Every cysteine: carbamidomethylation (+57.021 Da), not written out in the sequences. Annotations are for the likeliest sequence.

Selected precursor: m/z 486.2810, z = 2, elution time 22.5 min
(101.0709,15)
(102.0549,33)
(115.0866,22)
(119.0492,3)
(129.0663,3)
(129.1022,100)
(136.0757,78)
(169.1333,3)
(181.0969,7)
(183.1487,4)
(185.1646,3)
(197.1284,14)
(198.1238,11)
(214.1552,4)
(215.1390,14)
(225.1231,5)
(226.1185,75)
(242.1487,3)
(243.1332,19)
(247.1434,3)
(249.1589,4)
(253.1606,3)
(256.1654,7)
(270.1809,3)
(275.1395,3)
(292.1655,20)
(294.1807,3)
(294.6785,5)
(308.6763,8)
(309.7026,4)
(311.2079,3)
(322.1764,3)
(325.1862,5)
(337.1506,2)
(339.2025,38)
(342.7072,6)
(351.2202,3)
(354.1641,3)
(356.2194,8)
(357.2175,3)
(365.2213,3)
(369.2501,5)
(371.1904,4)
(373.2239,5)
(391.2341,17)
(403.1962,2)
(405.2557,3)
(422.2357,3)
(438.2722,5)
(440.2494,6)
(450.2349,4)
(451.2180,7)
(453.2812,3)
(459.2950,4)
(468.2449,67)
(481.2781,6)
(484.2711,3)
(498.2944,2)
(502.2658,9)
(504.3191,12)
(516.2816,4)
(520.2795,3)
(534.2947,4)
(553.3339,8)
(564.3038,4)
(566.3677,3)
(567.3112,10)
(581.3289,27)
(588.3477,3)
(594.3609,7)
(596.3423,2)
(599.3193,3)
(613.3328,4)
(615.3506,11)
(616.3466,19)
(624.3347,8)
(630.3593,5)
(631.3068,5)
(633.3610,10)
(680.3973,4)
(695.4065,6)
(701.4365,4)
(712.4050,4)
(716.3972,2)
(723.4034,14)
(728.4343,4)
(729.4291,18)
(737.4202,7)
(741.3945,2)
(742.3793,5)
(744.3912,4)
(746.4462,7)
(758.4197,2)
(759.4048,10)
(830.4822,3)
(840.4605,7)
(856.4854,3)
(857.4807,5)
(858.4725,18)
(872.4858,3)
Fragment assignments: 101.07 -> imm Q | 102.05 -> imm E | 215.14 -> a2 | 225.12 -> b2-H2O | 243.13 -> b2 | 354.16 -> b3-NH3 | 365.22 -> y6(2+) | 371.19 -> b3 | 484.27 -> b4 | 712.41 -> y6-NH3 | 729.43 -> y6 | 840.46 -> b7 | 858.47 -> y7
Leading candidate: LEQLRAEL (confidence 0.55)

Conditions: enzyme=trypsin. The spectra were recorded on Orbitrap Exploris 480.